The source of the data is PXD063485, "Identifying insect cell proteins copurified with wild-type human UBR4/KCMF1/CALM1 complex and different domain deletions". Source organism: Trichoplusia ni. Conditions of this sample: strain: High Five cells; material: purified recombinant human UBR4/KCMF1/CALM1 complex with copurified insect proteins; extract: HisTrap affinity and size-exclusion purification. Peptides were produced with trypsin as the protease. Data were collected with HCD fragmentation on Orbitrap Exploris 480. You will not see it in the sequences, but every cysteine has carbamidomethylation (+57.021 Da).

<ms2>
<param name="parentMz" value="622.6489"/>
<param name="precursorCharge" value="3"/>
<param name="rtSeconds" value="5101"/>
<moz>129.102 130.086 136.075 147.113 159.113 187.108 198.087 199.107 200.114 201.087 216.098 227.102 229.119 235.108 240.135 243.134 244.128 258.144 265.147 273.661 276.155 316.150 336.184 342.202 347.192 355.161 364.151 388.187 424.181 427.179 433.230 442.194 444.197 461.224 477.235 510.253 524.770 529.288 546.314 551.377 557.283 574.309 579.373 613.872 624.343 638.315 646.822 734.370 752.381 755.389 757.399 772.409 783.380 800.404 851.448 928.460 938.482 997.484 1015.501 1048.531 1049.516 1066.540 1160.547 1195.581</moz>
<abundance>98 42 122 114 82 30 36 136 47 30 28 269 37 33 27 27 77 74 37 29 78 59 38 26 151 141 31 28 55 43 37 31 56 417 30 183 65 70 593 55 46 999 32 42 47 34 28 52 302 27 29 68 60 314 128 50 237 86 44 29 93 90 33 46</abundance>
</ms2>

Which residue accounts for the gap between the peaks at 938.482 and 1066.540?
The interval measures 128.058 and matches glutamine (Q), residue mass 128.059.

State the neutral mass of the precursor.
Neutral mass: 1864.925 Da; formula: (m/z − 1.00728) × 3.

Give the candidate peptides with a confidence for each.
#1 [Carbamyl]-RFNIPEQSVELYAEK 90%

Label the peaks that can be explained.
129.102 is y1-H2O, 130.086 is y1-NH3, 136.075 is immonium Y, 147.113 is y1, 159.113 is int SV-CO, 187.108 is int SV, 198.087 is int QS-H2O, 199.107 is int PE-CO, 200.114 is b1, 201.087 is int AE, 216.098 is int QS, 227.102 is int PE, 229.119 is int VE, 235.108 is int YA, 243.134 is int EL, 258.144 is y2-H2O, 276.155 is y2, 316.150 is int SVE, 336.184 is b5++, 342.202 is int VEL, 347.192 is y3, 355.161 is int PEQ, 364.151 is int YAE, 433.230 is a3, 442.194 is int PEQS, 444.197 is b3-NH3, 461.224 is b3, 477.235 is int ELYA, 510.253 is y4, 524.770 is y9-H2O++, 546.314 is a4, 557.283 is b4-NH3, 574.309 is b4, 646.822 is y11++, 734.370 is y6-H2O, 752.381 is y6, 772.409 is a6, 783.380 is b6-NH3, 800.404 is b6, 851.448 is y7, 928.460 is b7, 938.482 is y8, 997.484 is b8-H2O, 1015.501 is b8, 1048.531 is y9-H2O, 1049.516 is y9-NH3, 1066.540 is y9, 1195.581 is y10

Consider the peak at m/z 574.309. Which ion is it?
m/z 574.309 is assigned as b4, that is, the first 4 residues (RFNI), charge 1+.

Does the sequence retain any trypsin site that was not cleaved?
Yes, 1; the enzyme did not cut after R1.

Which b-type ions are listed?
b1, b3, b4, b5, b6, b7 and b8.

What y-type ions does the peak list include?
y1, y2, y3, y4, y6, y7, y8, y9, y10 and y11.